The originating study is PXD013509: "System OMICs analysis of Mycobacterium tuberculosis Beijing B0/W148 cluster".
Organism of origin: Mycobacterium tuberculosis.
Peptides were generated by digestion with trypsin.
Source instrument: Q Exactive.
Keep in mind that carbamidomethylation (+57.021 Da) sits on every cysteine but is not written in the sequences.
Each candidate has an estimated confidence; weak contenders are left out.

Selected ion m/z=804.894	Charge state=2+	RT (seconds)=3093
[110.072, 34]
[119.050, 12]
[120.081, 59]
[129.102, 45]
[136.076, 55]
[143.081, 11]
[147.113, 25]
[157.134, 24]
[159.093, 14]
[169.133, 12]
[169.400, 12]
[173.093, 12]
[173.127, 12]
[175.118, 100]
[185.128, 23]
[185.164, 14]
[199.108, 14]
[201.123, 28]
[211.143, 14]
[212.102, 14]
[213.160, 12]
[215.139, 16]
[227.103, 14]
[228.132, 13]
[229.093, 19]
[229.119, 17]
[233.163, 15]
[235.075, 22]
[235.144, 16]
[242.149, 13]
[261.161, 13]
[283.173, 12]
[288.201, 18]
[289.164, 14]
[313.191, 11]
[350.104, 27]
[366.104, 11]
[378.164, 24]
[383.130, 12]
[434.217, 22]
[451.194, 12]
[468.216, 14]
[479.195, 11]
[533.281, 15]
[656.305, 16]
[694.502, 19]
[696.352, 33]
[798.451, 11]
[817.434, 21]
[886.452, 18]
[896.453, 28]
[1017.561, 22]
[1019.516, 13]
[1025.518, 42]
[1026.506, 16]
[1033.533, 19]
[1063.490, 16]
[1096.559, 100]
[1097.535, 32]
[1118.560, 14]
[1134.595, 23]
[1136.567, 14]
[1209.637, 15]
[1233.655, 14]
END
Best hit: GNNNIAESIYVQMR
Confidence: firm, 99%
Competing matches: none found
Molecular formula: C67H109N21O23S; Theoretical neutral mass: 1607.7726 Da; Share of listed intensity explained: 30%; Bonds covered: 8 of 13; From protein: L-cysteine desulfhydrase Cds1 (cds1, O69652); Measured neutral mass: 1607.773 Da; Order not fixed by the main ion series: G1-N4, S8-I9, Q12-M13
Identified fragments:
136.08 → Y immonium
175.12 → y1
383.13 → b4-NH3
434.22 → y3
533.28 → y4
696.35 → y5
896.45 → y7
1025.52 → y8
1096.56 → y9
1209.64 → y10